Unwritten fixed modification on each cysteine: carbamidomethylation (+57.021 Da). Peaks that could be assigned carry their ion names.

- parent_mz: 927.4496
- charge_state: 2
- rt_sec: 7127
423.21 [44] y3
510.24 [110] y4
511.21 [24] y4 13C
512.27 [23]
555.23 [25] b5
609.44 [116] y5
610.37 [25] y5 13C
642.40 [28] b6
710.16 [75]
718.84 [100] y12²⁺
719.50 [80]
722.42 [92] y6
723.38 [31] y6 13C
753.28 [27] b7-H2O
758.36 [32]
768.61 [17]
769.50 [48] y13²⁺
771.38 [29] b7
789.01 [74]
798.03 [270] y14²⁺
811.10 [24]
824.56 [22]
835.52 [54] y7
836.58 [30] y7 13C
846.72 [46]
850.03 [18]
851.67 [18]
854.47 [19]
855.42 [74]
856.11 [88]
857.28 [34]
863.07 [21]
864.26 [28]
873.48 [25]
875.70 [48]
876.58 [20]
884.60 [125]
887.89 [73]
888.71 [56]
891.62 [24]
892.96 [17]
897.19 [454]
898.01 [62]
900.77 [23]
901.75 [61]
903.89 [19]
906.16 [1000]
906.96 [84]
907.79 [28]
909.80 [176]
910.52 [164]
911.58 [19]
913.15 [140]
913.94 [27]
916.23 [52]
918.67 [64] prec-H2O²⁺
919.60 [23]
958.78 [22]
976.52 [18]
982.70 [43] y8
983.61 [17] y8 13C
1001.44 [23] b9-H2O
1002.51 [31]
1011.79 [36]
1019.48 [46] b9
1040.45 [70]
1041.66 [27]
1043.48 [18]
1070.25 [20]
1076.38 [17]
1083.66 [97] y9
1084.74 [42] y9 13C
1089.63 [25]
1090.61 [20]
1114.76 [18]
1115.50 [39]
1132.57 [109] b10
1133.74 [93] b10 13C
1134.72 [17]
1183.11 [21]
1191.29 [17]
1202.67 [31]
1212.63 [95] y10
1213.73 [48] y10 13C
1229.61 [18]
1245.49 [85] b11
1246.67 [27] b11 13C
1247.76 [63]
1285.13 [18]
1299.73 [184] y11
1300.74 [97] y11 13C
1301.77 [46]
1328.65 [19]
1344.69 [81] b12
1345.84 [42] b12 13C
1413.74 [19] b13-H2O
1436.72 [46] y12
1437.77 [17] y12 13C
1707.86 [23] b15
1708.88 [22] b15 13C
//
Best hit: [Carbamyl]-TDGTHSETFIIVSFEK
Confidence: strong
PTMs: carbamylation on the N-terminus
Molecular formula: C82H124N20O29
Theoretical neutral mass: 1852.8843 Da
Mass error: +0.2 ppm
Intensity explained: 37%
Bonds covered: 13 of 15
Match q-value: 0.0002
Protein's organism: Bacillus subtilis
Observed mass: 1852.885 Da

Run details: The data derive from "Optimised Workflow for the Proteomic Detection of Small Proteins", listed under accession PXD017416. Biological source: Bacillus subtilis subsp. subtilis str. 168. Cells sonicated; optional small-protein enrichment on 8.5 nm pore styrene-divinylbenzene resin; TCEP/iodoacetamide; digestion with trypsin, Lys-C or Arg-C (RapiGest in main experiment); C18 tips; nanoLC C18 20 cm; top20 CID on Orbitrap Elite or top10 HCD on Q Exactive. Sample conditions: strain: 168 trp+; material: cells; extract: Lys-C digest; method: LTQ Orbitrap Elite, CID. Digestion protease: trypsin. The experiment used CID for fragmentation. Fragment m/z values are accurate only to about 0.5.